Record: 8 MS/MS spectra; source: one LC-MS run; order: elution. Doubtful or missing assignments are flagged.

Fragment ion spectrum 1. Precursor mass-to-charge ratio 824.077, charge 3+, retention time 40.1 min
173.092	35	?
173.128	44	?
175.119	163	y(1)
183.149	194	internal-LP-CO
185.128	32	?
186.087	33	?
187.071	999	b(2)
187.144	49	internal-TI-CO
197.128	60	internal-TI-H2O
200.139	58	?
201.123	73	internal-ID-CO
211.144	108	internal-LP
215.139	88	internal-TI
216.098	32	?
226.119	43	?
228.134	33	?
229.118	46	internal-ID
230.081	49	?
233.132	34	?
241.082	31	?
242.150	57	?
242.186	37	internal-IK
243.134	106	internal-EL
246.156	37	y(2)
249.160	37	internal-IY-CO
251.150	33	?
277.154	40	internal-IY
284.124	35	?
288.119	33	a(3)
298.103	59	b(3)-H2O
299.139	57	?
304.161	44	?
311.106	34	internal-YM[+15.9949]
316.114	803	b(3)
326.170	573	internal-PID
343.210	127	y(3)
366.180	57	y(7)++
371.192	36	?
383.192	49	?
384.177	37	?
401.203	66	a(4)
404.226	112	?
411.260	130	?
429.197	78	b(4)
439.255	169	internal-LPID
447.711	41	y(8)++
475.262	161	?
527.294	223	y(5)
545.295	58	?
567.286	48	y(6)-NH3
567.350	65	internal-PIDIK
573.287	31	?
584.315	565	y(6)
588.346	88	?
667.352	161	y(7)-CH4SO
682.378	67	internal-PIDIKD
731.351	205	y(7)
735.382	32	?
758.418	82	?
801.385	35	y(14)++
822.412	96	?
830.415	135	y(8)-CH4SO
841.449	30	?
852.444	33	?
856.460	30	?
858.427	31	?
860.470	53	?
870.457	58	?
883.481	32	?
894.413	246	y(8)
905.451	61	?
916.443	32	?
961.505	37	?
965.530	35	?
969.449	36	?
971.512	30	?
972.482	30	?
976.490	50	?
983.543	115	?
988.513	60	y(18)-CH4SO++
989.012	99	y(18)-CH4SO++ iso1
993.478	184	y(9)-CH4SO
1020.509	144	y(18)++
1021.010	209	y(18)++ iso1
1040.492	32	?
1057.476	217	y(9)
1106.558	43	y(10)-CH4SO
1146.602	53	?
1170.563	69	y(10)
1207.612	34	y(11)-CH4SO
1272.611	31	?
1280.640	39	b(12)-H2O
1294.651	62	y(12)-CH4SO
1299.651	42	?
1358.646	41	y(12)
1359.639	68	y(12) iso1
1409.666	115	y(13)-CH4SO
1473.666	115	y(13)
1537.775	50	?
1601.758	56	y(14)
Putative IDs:
  GEELPIDIKDSTIYYM[+15.9949]GPSPAR at M+2 (99%)
Monoisotopic mass: 2467.1941 Da | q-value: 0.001 | Residues whose order the peaks leave open: G1-E2, P5-I8, S11-T12, P18-S19

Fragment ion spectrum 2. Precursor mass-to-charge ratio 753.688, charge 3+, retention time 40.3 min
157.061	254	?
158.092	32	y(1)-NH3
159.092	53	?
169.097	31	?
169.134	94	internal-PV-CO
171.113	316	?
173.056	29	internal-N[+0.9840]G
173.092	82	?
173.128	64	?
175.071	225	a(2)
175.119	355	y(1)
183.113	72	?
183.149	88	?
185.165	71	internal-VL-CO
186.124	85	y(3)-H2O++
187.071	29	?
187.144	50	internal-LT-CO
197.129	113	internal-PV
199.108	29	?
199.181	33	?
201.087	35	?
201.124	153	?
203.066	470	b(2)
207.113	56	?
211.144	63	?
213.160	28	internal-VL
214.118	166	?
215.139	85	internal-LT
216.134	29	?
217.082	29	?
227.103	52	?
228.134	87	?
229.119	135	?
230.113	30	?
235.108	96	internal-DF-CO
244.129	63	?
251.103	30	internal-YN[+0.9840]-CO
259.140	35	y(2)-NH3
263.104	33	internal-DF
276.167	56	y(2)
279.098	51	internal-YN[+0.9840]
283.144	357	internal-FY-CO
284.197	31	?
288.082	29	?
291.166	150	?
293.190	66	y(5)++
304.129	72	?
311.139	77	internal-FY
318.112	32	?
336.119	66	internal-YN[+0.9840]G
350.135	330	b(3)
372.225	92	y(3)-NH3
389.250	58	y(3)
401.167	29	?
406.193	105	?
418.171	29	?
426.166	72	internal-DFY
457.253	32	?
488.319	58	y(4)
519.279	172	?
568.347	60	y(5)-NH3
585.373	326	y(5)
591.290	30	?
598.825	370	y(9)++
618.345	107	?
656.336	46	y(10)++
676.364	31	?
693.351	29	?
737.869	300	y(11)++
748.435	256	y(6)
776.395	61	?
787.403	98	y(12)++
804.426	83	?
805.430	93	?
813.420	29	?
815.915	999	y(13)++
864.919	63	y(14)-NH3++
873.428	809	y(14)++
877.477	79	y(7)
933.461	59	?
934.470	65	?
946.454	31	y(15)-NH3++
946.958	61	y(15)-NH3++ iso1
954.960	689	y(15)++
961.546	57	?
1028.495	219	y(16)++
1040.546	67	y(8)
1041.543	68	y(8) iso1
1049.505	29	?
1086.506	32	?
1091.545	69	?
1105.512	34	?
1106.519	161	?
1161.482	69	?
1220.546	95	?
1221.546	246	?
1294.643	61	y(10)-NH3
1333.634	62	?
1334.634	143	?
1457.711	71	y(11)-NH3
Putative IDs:
  SDFYN[+0.9840]GVYDRYEYPVLTR at M+1 (90%)
Monoisotopic mass: 2257.0328 Da | Residues whose order the peaks leave open: S1-D2

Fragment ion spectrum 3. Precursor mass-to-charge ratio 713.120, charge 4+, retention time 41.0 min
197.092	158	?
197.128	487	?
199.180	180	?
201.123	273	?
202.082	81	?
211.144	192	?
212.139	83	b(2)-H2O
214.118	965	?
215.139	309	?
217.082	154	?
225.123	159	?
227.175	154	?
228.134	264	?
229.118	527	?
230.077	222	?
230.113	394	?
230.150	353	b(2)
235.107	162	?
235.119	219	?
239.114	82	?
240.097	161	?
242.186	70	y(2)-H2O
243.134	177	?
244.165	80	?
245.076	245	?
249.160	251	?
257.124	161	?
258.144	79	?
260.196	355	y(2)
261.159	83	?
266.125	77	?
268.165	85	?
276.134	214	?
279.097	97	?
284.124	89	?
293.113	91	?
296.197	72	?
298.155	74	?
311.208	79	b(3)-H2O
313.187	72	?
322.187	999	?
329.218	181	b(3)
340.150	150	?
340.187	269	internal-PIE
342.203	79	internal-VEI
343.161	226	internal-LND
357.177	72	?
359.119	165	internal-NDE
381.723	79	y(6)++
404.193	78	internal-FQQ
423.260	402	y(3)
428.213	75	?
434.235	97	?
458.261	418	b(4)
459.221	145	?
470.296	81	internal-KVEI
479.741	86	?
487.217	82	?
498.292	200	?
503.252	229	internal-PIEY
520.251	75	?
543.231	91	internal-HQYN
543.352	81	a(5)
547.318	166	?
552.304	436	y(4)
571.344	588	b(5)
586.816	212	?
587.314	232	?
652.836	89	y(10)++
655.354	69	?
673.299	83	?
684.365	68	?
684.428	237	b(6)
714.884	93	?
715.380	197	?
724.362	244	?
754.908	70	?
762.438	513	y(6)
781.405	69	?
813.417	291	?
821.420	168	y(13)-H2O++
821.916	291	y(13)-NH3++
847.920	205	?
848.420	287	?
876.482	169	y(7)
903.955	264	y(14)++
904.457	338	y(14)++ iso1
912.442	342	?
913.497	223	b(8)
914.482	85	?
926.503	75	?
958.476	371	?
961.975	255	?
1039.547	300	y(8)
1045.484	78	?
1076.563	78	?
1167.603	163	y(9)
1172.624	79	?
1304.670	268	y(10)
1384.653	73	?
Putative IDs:
  TKVEILNDEFQQVHQYNPIEYIK at M+1 (80%)
  TKVEILNDEFQ[+0.9840]QVHQYNPIEYIK (5%)
  TKVEILN[+0.9840]DEFQQVHQYNPIEYIK (5%)
  TKVEILNDEFQQ[+0.9840]VHQYNPIEYIK (5%)
From protein: GTP pyrophosphokinase YwaC (ywaC_3, C7G6B3) | Location: 30-52 | Species: Roseburia intestinalis

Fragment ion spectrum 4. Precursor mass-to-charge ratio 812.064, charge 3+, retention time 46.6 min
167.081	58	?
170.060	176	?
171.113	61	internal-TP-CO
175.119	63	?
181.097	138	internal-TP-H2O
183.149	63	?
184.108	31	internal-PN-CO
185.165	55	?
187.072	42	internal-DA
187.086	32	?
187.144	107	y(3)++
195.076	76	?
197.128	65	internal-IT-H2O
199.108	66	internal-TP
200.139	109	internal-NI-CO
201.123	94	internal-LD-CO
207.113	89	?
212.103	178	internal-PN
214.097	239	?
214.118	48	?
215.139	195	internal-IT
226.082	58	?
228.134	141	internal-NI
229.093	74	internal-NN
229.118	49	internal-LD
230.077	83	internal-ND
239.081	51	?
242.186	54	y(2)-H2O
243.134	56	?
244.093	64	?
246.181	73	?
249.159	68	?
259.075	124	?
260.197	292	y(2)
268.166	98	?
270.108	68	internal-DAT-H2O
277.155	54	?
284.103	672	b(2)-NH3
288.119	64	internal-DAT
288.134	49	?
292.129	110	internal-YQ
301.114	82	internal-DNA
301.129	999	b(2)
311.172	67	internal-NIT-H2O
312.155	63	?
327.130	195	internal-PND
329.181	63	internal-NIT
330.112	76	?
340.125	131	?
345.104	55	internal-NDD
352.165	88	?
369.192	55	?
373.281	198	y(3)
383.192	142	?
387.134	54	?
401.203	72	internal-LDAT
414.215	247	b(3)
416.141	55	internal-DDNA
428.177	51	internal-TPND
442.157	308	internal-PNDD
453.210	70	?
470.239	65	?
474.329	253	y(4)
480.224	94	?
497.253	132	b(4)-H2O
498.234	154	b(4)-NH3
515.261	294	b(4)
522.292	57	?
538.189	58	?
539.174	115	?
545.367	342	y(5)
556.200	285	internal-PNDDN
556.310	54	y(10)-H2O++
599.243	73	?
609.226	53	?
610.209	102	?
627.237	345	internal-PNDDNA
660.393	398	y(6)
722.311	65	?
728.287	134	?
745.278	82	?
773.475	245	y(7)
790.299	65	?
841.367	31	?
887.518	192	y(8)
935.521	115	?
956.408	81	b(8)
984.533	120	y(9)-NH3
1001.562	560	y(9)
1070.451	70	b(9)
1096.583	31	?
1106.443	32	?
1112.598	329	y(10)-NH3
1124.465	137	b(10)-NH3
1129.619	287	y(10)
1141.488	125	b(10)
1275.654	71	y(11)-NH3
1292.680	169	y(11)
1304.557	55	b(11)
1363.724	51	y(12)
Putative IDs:
  WNITPNDDNAYQNNLDATLLK at M+1 (99%)
Monoisotopic mass: 2432.1608 Da | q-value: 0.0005 | Residues whose order the peaks leave open: W1-N2, P5-D8, L20-K21

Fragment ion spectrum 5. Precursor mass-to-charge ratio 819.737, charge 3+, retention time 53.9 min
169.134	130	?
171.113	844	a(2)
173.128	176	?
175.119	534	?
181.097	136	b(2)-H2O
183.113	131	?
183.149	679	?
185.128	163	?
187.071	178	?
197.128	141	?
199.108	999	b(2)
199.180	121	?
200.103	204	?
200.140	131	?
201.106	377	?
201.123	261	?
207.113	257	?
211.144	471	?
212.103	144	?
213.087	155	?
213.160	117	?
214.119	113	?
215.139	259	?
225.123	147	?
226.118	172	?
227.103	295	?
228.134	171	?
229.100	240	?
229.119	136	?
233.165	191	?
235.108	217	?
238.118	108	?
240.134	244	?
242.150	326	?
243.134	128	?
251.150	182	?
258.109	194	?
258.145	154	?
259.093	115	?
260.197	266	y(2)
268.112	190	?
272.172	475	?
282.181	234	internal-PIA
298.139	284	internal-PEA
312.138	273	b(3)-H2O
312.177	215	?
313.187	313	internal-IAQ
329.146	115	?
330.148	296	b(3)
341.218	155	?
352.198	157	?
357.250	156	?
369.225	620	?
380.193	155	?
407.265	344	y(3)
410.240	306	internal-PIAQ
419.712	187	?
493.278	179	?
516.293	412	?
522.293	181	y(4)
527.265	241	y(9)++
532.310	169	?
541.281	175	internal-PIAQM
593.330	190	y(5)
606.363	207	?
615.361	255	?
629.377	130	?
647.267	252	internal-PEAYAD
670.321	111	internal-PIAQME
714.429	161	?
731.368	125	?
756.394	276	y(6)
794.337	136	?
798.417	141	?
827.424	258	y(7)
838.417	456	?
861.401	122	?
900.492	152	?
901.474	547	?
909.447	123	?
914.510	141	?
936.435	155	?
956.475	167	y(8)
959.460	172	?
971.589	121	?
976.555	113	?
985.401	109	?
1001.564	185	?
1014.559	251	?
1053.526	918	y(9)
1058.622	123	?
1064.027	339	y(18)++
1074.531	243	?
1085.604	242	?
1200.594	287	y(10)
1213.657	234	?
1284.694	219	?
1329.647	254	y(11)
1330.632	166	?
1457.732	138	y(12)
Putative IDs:
  TPMPIAQMEKEFPEAYADFLK at M+1 (98%)
Monoisotopic mass: 2455.1804 Da | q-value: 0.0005 | From protein: Pyruvate, phosphate dikinase (ppdK, A0AAQ2UFV3) | Location: 290-310 | Species: Roseburia intestinalis | Residues whose order the peaks leave open: T1-P2, P4-E9, L20-K21

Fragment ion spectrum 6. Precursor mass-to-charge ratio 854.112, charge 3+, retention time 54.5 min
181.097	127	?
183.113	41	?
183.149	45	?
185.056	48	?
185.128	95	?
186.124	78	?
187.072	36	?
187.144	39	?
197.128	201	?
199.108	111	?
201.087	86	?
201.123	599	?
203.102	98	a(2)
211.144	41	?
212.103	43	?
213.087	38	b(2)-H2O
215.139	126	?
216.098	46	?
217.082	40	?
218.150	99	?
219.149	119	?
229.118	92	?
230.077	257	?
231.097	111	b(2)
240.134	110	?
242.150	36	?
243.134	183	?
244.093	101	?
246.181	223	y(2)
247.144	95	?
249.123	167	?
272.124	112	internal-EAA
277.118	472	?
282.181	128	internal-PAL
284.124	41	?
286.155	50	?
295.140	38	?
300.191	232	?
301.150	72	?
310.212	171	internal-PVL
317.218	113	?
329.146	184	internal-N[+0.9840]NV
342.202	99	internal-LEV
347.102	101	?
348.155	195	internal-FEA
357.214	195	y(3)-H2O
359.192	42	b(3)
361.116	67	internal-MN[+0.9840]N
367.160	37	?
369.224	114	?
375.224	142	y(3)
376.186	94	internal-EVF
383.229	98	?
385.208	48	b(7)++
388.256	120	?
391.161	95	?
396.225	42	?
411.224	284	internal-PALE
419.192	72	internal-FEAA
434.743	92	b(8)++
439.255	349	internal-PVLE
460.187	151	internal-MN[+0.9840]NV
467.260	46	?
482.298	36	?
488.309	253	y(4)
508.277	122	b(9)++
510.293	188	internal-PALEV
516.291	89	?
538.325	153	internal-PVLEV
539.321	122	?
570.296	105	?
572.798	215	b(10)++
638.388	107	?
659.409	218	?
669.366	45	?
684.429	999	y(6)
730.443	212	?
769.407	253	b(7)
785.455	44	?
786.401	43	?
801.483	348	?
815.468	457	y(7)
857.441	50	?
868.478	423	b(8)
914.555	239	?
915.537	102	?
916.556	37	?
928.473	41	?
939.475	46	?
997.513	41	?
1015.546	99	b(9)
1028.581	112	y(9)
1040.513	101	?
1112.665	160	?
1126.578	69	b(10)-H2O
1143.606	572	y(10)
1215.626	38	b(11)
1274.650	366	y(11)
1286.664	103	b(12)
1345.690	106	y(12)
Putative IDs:
  TEKPALEVFEAAMN[+0.9840]NVMPVLEVK (98%)
Monoisotopic mass: 2559.2964 Da | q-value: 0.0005 | From protein: Small ribosomal subunit protein uS7 (rpsG, C7GG89) | Location: 61-83 | Species: Roseburia intestinalis | Residues whose order the peaks leave open: T1-E2, P4-E7, N15-V16, P18-V19, V22-K23

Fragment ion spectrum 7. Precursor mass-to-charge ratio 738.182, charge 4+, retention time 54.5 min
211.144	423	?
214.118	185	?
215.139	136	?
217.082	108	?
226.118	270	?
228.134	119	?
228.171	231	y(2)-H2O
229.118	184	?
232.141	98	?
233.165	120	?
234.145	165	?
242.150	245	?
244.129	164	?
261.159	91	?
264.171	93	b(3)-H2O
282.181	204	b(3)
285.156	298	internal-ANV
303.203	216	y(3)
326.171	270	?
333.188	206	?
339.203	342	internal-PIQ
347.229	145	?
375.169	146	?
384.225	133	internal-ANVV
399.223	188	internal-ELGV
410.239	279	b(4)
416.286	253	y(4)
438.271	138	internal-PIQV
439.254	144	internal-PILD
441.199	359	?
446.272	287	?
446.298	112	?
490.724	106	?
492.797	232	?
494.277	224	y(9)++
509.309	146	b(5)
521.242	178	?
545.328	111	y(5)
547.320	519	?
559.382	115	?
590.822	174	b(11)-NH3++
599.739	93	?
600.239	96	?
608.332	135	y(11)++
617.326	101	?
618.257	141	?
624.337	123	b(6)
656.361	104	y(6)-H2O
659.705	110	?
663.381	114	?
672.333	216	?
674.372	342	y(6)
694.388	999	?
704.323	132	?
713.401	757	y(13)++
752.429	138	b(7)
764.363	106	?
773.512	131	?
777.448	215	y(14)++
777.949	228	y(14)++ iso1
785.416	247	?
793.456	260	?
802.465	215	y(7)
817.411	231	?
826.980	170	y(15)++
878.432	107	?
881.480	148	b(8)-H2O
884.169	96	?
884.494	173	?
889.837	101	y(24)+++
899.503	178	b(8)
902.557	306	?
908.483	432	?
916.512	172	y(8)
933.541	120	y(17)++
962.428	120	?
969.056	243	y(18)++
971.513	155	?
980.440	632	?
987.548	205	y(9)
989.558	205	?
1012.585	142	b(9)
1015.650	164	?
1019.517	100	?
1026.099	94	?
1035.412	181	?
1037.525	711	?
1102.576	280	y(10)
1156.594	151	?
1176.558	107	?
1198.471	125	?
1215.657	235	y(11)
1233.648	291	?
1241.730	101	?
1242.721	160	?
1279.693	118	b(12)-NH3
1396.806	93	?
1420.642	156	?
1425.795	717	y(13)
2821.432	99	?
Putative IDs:
  APIQVDKFIANVVKPILDANKEELGVK at M+1 (99%)
Monoisotopic mass: 2947.6746 Da | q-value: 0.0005 | From protein: Adenylosuccinate lyase (purB, C7GDM6) | Location: 458-484 | Species: Roseburia intestinalis | Residues whose order the peaks leave open: A1-I3, N11-V12, P15-I16, G25-K27

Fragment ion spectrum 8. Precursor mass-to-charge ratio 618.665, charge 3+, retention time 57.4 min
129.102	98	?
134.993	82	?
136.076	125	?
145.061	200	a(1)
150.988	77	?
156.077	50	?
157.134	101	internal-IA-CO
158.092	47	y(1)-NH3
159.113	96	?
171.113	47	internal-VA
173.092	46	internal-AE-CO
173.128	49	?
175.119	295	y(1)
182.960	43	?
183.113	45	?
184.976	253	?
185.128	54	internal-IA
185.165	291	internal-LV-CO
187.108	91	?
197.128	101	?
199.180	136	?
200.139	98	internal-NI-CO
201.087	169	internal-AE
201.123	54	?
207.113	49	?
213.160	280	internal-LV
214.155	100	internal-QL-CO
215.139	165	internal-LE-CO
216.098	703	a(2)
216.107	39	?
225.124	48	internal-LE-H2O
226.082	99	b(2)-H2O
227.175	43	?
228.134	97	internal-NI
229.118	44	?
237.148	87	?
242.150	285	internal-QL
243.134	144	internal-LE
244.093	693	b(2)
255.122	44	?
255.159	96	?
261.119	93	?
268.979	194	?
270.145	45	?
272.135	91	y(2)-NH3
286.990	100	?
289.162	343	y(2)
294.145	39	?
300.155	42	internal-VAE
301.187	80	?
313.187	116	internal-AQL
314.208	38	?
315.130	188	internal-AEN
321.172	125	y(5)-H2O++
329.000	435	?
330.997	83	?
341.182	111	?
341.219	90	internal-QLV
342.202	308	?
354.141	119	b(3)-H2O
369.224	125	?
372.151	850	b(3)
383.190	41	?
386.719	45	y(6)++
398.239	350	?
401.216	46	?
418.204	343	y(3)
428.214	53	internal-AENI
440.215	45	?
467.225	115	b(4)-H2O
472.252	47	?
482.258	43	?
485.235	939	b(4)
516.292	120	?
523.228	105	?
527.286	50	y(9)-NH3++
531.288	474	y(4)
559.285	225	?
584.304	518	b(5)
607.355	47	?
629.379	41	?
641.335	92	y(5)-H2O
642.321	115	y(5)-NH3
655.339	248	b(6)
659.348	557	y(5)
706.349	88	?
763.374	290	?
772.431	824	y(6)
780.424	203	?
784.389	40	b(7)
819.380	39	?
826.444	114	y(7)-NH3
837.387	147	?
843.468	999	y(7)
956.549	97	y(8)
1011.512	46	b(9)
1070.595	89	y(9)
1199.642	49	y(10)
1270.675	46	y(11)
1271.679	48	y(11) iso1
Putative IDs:
  [+57.0215]-DAQLVAENIALQLENR (70%)

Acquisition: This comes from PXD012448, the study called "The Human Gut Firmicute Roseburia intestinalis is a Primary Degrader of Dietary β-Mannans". Biological source: Roseburia intestinalis L1-82. The study asks how the gut Firmicute Roseburia intestinalis degrades dietary β-mannans. Cultures grown on YCFA with glucose or acetylated galactoglucomannan (AcGGM) as sole carbon source were compared by label-free proteomics of gel-fractionated proteins. The sample: strain: L1-82; genome: PRJNA30005; medium: YCFA with 0.5% acetylated galactoglucomannan; time: mid-exponential phase. Digestion enzyme: trypsin. Fragmentation by HCD; spectra measured on Q Exactive.